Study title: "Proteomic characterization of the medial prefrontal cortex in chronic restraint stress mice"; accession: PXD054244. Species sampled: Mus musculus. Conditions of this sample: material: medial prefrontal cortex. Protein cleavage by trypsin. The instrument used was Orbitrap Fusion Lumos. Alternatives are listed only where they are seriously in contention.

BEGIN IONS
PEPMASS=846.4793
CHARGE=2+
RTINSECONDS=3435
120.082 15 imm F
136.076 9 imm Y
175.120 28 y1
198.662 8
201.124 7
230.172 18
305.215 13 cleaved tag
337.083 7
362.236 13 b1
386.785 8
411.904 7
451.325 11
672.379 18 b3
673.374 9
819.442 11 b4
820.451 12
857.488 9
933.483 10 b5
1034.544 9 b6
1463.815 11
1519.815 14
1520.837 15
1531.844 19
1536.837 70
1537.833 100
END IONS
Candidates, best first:
1. (tmtpro)-GFYFNTVLSLAR	almost certain, 99%
Calculated monoisotopic mass: 1690.9367 Da
Mass error: +4.3 ppm
Matched intensity: 28%
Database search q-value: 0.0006
Protein: Phosphatidylinositol 4-kinase alpha (Pi4ka, E9Q3L2)